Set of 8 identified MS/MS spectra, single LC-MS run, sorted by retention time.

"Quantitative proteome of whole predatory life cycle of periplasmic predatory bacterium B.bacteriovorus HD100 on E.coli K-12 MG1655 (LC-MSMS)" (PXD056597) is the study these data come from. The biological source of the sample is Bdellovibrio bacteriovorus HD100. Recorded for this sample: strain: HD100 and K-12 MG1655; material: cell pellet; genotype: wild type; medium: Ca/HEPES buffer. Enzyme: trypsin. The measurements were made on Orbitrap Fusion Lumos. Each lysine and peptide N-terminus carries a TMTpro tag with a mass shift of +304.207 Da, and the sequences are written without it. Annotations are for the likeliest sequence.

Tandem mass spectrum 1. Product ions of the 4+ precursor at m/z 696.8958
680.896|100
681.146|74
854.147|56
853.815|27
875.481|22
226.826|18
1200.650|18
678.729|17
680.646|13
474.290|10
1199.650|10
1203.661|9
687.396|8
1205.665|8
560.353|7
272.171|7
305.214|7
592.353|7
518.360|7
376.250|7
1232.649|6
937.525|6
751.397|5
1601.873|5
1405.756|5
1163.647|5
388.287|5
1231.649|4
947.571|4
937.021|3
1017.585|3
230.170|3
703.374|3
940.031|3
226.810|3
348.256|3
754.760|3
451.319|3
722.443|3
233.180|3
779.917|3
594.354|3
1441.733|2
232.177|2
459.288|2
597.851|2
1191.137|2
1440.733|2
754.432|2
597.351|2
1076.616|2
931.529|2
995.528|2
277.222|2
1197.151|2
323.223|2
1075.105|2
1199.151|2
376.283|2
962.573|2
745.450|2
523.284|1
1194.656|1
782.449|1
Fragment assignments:
y(2) +PR	272.171
y(5) +GWK	947.571
y(5)++	474.290
y(6) +E	1076.616
y(7) +S	1163.647
y(9) +QN	1405.756
y(9)++	703.374
y(11) +PV	1601.873
y(12)++ +K	1017.585
y(12)+++	678.729
y(13)++ +D	1075.105
y(14)+++ +I	754.760
b(1) +A	376.250
b(2) +M[Oxidation]	523.284
b(4) +ID	751.397
b(5)++ +K	592.353
b(2)-CH4SO	459.288
b(4)-CH4SO	687.396
a(1)	348.256
p-CH4SO++++	680.896
cleaved tag	305.214
p-CH4SO++++ isotope	681.146
Matches:
1) AM[Oxidation]IDKPVQNSEGWKPR: 0.99
Bonds covered: 10 of 15
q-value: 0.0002
Measured neutral mass: 2783.554 Da
Order not fixed by the main ion series: P6-V7, Q8-N9, G12-K14, P15-R16

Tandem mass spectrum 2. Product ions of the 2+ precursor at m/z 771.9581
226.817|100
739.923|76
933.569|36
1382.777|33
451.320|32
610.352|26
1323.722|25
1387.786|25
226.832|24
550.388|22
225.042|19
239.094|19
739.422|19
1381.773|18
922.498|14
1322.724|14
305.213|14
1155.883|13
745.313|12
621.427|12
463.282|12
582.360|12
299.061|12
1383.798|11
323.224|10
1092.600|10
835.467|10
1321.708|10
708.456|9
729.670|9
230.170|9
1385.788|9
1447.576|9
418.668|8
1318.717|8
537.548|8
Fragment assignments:
y(1) +K	451.320
y(2) +V	550.388
y(3) +A	621.427
y(4) +S	708.456
y(6) +PQ	933.569
b(2) +GT	463.282
b(3) +F	610.352
b(5) +PQ	835.467
b(6) +S	922.498
b(8) +AV	1092.600
a(3)	582.360
cleaved tag	305.213
Matches:
1) GTFPQSAVK: 0.99
Bonds covered: 6 of 8
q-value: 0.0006
Measured neutral mass: 1541.902 Da
Order not fixed by the main ion series: G1-T2, P4-Q5

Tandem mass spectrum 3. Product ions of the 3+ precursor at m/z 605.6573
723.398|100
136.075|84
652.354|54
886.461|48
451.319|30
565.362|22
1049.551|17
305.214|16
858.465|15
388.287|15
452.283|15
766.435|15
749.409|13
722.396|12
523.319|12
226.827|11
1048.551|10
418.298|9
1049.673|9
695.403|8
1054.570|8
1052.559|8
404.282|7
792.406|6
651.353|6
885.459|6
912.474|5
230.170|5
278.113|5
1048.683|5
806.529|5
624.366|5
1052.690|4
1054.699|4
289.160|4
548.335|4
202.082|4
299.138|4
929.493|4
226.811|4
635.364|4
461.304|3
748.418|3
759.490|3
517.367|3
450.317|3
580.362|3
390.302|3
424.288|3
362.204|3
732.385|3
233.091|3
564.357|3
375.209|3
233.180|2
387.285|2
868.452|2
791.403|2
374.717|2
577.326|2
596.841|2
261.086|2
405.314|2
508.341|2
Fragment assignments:
y(1) +K	451.319
y(2) +N	565.362
y(4) +NS	766.435
y(5) +Y	929.493
b(1) +F	452.283
b(2) +A	523.319
b(4) +EA	723.398
b(5) +Y	886.461
y(2)-NH3	548.335
y(3)-NH3	635.364
y(4)-H2O	748.418
y(4)-NH3	749.409
y(4)-H2O++	374.717
y(4)-NH3++	375.209
y(5)-NH3	912.474
b(5)-H2O	868.452
a(1)	424.288
a(3)	624.366
a(4)	695.403
a(5)	858.465
internal NS	202.082
internal YN	278.113
imm Y	136.075
cleaved tag	305.214
Matches:
1) FAEAYYNSNK: 0.99
Bonds covered: 7 of 9
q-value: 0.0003
Measured neutral mass: 1813.950 Da
Order not fixed by the main ion series: E3-A4, N7-S8

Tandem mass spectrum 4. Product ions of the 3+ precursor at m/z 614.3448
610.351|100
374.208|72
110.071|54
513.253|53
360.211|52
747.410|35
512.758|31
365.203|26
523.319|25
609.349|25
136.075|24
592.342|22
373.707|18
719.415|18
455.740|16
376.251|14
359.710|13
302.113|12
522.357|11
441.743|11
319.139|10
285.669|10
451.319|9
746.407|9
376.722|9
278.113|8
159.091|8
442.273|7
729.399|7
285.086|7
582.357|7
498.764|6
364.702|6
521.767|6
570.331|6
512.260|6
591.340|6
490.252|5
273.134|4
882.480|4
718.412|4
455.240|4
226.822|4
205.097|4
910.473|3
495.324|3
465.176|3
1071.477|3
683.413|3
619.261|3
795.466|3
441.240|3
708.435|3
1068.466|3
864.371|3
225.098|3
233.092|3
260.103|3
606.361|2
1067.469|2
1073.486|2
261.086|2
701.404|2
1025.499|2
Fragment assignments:
y(1) +K	451.319
y(2) +A	522.357
y(3) +W	708.435
y(4) +S	795.466
b(1) +H	442.273
b(2) +Q	570.331
b(2)++	285.669
b(3) +I	683.413
b(4)-H2O++	376.722
imm H	110.071
imm W	159.091
Matches:
1) HQISFESWAK: 0.90
Bonds covered: 7 of 9
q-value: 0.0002
Measured neutral mass: 1840.013 Da
Order not fixed by the main ion series: S4-E6
Another precursor seems to contribute: AFSHYNW/2 at m/z 614.81, with y(1) 205.097, y(2) 319.139, b(2) 523.319, b(3) 610.351, y(4) 619.261, b(4) 747.410, b(5) 910.473

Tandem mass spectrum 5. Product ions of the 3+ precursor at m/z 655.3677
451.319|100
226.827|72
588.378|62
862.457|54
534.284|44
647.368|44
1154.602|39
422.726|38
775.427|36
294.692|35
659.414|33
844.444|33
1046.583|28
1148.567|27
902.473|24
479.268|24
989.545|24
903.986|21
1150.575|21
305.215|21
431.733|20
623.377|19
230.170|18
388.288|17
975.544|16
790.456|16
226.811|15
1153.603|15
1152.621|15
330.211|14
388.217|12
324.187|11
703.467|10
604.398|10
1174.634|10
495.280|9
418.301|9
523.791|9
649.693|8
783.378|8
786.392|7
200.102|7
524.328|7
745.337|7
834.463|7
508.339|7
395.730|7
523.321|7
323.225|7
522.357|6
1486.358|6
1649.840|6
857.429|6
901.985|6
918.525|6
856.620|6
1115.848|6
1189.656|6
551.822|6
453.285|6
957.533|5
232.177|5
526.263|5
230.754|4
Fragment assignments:
y(1) +K	451.319
y(2) +H	588.378
y(2)++	294.692
y(3) +A	659.414
y(3)++	330.211
y(4) +M	790.456
y(4)++	395.730
y(6) +AQ	989.545
y(6)++	495.280
y(7)++ +I	551.822
b(2) +ND	534.284
b(3) +L	647.368
b(4) +Q	775.427
b(5) +S	862.457
b(6) +I	975.544
b(7) +A	1046.583
b(8) +Q	1174.634
b(5)-H2O	844.444
b(6)-H2O	957.533
a(5)	834.463
p-NH3+++	649.693
internal AQ	200.102
cleaved tag	305.215
Matches:
1) NDLQSIAQMAHK: 0.99
Bonds covered: 10 of 11
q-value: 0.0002
Measured neutral mass: 1963.081 Da
Order not fixed by the main ion series: N1-D2

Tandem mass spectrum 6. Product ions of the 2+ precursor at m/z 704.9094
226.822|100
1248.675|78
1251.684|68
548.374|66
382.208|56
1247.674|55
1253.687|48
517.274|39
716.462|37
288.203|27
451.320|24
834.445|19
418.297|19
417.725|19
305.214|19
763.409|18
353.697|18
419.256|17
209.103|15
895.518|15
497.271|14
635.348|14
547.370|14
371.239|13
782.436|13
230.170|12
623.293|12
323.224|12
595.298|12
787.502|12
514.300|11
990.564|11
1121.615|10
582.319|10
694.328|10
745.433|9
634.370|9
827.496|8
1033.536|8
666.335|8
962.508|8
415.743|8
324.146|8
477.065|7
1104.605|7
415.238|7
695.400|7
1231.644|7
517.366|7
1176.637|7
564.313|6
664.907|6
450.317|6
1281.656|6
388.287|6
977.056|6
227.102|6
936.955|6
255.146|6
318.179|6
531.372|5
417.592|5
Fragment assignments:
y(2) +LR	288.203
y(4) +PE	514.300
y(7) +ISL	827.496
y(8) +Y	990.564
b(1) +N	419.256
b(2) +Y	582.319
b(3) +I	695.400
b(4) +S	782.436
b(5) +L	895.518
b(7) +PE	1121.615
y(4)-NH3	497.271
b(2)-H2O	564.313
cleaved tag	305.214
Matches:
1) NYISLPELR: 0.90
Bonds covered: 6 of 8
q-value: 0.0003
Measured neutral mass: 1407.804 Da
Order not fixed by the main ion series: P6-E7, L8-R9

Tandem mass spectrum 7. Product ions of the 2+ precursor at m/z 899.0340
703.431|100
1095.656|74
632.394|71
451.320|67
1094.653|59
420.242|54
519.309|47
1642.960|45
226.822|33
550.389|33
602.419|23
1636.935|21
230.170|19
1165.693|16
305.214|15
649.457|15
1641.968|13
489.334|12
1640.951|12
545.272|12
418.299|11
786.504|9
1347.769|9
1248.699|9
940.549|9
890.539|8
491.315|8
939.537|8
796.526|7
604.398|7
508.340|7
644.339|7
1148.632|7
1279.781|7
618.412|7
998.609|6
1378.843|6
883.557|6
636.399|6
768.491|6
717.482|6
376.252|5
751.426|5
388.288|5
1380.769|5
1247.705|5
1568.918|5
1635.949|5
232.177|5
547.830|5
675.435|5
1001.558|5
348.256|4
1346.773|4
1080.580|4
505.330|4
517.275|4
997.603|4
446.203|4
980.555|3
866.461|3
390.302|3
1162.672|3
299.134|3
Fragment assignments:
y(1) +K	451.320
y(2) +G	508.340
y(3) +Q	636.399
y(4) +D	751.426
y(5) +D	866.461
y(7) +TL	1080.580
b(1) +I	418.299
b(2) +S	505.330
b(3) +L	618.412
b(4) +V	717.482
y(2)-NH3	491.315
a(1)	390.302
cleaved tag	305.214
Matches:
1) ISLVTLDDQGK: 0.90
Bonds covered: 9 of 10
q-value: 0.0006
Measured neutral mass: 1796.053 Da
Order not fixed by the main ion series: T5-L6
Another precursor seems to contribute: DVLAPGGSFVVK/2 at m/z 899.04, with b(2) 519.309, y(2) 550.389, b(3) 632.394, y(3) 649.457, b(4) 703.431, y(4) 796.526, y(5) 883.557, y(7) 997.603, b(8) 1001.558, y(8) 1094.653, b(9) 1148.632, y(9) 1165.693

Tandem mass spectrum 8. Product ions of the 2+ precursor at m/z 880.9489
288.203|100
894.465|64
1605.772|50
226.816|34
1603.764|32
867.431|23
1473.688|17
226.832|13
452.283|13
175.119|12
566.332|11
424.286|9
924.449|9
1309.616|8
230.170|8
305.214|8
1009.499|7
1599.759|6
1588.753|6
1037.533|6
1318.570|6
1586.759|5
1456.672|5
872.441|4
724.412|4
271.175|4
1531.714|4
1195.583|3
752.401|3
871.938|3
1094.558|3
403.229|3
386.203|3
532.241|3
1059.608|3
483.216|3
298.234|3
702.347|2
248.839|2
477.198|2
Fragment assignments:
y(1) +R	175.119
y(2) +I	288.203
y(3) +D	403.229
y(8)	894.465
y(9) +D	1009.499
y(11) +NW	1309.616
b(1) +F	452.283
b(2) +N	566.332
b(3) +W	752.401
b(4) +D	867.431
b(5) +G	924.449
b(6) +L	1037.533
b(7) +G	1094.558
b(10) +TYD	1473.688
b(11) +I	1586.759
y(2)-NH3	271.175
y(3)-NH3	386.203
b(10)-NH3	1456.672
a(1)	424.286
a(3)	724.412
p-H2O++	871.938
p-NH3++	872.441
cleaved tag	305.214
Matches:
1) FNWDGLGTYDIR: 0.99
Bonds covered: 10 of 11
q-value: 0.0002
Measured neutral mass: 1759.883 Da
Order not fixed by the main ion series: T8-Y9